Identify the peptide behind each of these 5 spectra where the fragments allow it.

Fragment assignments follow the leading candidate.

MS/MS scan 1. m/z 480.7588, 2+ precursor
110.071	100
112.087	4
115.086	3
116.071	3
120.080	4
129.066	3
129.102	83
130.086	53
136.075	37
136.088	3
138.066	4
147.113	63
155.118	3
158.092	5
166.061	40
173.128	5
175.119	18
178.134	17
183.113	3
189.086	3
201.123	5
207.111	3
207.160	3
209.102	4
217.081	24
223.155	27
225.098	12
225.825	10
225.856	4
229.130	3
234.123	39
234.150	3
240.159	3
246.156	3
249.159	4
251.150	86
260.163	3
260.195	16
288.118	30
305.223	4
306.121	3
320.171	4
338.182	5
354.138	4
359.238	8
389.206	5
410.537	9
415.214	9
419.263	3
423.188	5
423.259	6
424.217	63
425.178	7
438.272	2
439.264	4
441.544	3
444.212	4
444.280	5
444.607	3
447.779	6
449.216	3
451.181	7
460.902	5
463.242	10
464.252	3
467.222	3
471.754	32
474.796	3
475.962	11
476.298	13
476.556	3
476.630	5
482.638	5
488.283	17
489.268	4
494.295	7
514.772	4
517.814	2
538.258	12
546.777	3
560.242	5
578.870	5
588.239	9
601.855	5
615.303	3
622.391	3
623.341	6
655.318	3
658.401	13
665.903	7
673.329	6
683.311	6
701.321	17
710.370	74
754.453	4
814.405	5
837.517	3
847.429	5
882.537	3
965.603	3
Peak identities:
147.113 → y1+
260.195 → y2+
423.259 → y3+
494.295 → y4+
623.341 → y5+
710.370 → y6+
847.429 → y7+
424.217 → y7++
251.150 → b2+
338.182 → b3+
467.222 → b4+
538.258 → b5+
701.321 → b6+
814.405 → b7+
129.102 → y1-H2O+
130.086 → y1-NH3+
415.214 → y7-H2O++
320.171 → b3-H2O+
449.216 → b4-H2O+
683.311 → b6-H2O+
223.155 → a2+
673.329 → a6+
471.754 → precursor-H2O++
189.086 → internal-SE-CO
217.081 → internal-SE
225.098 → internal-HS
288.118 → internal-SEA
354.138 → internal-HSE
425.178 → internal-HSEA
451.181 → internal-SEAY
110.071 → H immonium
136.075 → Y immonium
First choice: LHSEAYLK - firm, 99%
Calculated mass: 959.5076 Da
Protein match: Protein polybromo-1 (PBRM1, Q86U86)
Location: 1605-1612
Protein's organism: Homo sapiens

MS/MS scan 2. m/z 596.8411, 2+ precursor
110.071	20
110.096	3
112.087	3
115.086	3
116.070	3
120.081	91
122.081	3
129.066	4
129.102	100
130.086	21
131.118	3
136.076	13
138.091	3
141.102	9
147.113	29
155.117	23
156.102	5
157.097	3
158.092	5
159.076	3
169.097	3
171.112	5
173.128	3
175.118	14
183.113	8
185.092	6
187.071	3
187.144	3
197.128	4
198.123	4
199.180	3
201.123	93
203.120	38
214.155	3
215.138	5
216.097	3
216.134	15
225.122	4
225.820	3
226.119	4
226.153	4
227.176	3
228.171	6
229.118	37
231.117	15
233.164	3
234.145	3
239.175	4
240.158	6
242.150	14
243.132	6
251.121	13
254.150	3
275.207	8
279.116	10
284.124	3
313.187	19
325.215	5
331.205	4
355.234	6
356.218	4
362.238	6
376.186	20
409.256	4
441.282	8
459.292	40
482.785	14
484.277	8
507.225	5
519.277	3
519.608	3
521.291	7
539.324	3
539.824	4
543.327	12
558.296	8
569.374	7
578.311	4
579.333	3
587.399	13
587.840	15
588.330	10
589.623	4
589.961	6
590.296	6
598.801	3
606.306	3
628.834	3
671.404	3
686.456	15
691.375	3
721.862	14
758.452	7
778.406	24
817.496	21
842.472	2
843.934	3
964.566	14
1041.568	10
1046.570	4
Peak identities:
147.113 → y1+
275.207 → y2+
362.238 → y3+
459.292 → y4+
686.456 → y6+
817.496 → y7+
964.566 → y8+
482.785 → y8++
539.324 → y9++
229.118 → b2+
376.186 → b3+
507.225 → b4+
1046.570 → b9+
129.102 → y1-H2O+
130.086 → y1-NH3+
441.282 → y4-H2O+
569.374 → y5-H2O+
201.123 → a2+
587.840 → precursor-H2O++
588.330 → precursor-NH3++
157.097 → internal-PS-CO
185.092 → internal-PS
198.123 → internal-SK-H2O
203.120 → internal-MV-CO
216.134 → internal-SK
226.153 → internal-KP
228.171 → internal-VK
231.117 → internal-MV
251.121 → internal-FM-CO
279.116 → internal-FM
313.187 → internal-KPS
120.081 → F immonium
539.824 → y9++ 13C
First choice: DLFMVKPSKK - firm, 99%
Calculated mass: 1191.6686 Da
Protein match: Protein polybromo-1 (PBRM1, Q86U86)
Location: 544-553
Protein's organism: Homo sapiens

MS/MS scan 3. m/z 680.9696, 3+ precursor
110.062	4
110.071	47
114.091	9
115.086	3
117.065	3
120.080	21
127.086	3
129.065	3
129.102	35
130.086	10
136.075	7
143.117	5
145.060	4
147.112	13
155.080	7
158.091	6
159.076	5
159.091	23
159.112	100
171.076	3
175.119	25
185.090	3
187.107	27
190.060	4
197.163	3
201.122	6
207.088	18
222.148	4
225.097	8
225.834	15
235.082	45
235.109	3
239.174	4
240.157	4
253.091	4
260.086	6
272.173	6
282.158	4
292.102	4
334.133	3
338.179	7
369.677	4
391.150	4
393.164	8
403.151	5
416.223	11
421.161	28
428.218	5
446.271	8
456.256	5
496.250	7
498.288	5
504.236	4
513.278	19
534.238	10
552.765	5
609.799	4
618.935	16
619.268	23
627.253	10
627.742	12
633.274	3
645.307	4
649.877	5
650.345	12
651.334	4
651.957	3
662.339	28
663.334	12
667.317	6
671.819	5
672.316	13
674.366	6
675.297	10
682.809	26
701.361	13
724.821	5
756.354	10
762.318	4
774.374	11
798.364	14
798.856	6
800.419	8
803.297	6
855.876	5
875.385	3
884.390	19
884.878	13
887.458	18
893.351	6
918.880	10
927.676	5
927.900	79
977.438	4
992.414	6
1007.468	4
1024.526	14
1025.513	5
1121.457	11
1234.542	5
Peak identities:
175.119 → y1+
416.223 → y4+
513.278 → y5+
701.361 → y7+
800.419 → y8+
887.458 → y9+
1024.526 → y10+
609.799 → y12++
667.317 → y13++
724.821 → y14++
798.364 → y15++
855.876 → y16++
884.390 → y17++
927.900 → y18++
618.935 → y18+++
977.438 → y19++
651.957 → y19+++
187.107 → b2+
158.091 → y1-NH3+
496.250 → y5-NH3+
875.385 → y17-H2O++
159.112 → a2+
675.297 → precursor-NH3+++
117.065 → internal-SG-CO
127.086 → internal-PG-CO
145.060 → internal-SG
155.080 → internal-PG
207.088 → internal-HS-H2O
225.097 → internal-HS
260.086 → internal-SGD
110.071 → H immonium
120.080 → F immonium
619.268 → y18+++ 13C
First choice: SVSGDFDDGHHSVSTPGPSR - firm, 99%
Calculated mass: 2039.8933 Da
Protein match: Protein polybromo-1 (PBRM1, Q86U86)
Location: 14-33
Protein's organism: Homo sapiens

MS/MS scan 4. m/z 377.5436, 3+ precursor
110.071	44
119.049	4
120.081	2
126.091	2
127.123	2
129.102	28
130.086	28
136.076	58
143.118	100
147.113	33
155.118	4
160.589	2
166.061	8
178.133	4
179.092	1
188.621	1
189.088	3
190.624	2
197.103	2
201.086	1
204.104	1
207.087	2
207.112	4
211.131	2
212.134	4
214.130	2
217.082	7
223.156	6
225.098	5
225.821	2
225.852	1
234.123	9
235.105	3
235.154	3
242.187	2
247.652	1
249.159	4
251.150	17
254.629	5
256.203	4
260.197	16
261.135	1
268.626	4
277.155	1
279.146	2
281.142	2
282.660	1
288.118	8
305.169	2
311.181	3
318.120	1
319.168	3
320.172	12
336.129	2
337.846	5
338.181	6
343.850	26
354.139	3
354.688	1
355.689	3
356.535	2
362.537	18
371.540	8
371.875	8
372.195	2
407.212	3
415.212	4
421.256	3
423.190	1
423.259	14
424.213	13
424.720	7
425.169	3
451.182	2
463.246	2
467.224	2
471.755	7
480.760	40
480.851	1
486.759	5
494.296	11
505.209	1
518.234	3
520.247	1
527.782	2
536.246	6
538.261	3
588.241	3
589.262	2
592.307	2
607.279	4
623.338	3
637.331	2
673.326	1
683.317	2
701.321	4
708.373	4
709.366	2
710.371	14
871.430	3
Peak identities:
147.113 → y1+
260.197 → y2+
423.259 → y3+
212.134 → y3++
494.296 → y4+
247.652 → y4++
623.338 → y5+
710.371 → y6+
355.689 → y6++
480.760 → y8++
421.256 → b3+
211.131 → b3++
637.331 → b5+
319.168 → b5++
708.373 → b6+
354.688 → b6++
871.430 → b7+
129.102 → y1-H2O+
130.086 → y1-NH3+
242.187 → y2-H2O+
415.212 → y7-H2O++
471.755 → y8-H2O++
143.118 → a1+
256.203 → a2+
371.540 → precursor-H2O+++
189.088 → internal-SE-CO
197.103 → internal-HS-CO
201.086 → internal-EA
207.087 → internal-HS-H2O
207.112 → internal-AY-CO
217.082 → internal-SE
223.156 → internal-LH-CO
225.098 → internal-HS
235.105 → internal-AY
249.159 → internal-YL-CO
251.150 → internal-LH
277.155 → internal-YL
288.118 → internal-SEA
320.172 → internal-LHS-H2O
336.129 → internal-HSE-H2O
338.181 → internal-LHS
354.139 → internal-HSE
451.182 → internal-SEAY
467.224 → internal-LHSE
110.071 → H immonium
136.076 → Y immonium
371.875 → precursor-H2O+++ 13C
First choice: (cam)-LLHSEAYLK - fair, 80%

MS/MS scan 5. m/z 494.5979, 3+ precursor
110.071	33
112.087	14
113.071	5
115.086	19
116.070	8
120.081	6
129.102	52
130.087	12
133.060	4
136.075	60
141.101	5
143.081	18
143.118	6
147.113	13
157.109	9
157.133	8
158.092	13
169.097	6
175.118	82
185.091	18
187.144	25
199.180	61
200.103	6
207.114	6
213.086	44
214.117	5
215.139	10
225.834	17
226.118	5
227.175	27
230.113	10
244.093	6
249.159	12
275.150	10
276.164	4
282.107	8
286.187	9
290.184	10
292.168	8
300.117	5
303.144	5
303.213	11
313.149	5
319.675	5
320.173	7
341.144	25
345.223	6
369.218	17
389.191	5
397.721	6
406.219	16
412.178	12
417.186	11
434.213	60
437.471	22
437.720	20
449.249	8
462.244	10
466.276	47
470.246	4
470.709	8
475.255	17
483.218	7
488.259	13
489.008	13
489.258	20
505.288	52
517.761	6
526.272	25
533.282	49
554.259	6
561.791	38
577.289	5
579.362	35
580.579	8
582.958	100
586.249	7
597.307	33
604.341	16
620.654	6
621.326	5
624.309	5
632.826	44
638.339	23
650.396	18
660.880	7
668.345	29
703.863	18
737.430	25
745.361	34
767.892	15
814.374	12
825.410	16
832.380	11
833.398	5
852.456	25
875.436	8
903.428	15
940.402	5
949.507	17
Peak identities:
175.118 → y1+
303.213 → y2+
466.276 → y3+
579.362 → y4+
290.184 → y4++
650.396 → y5+
737.430 → y6+
369.218 → y6++
852.456 → y7+
949.507 → y8+
475.255 → y8++
320.173 → b2+
434.213 → b3+
533.282 → b4+
745.361 → b6+
903.428 → b8+
157.109 → y1-H2O+
158.092 → y1-NH3+
286.187 → y2-NH3+
449.249 → y3-NH3+
303.144 → b2-NH3+
417.186 → b3-NH3+
406.219 → a3+
505.288 → a4+
875.436 → a8+
282.107 → internal-PN(deam)S-H2O
300.117 → internal-PN(deam)S
112.087 → R-NH3 immonium
136.075 → Y immonium
First choice: RYNVPN(deam)SAIYKR - firm, 99%
Calculated mass: 1480.7787 Da
Protein match: Protein polybromo-1 (PBRM1, Q86U86)
Location: 461-472
Protein's organism: Homo sapiens

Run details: The sample was sourced from Homo sapiens. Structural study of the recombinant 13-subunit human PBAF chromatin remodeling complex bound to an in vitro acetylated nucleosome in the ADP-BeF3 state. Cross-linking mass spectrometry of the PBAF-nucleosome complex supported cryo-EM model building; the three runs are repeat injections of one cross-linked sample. Digestion: trypsin. MS/MS on Q Exactive, fragmentation by HCD.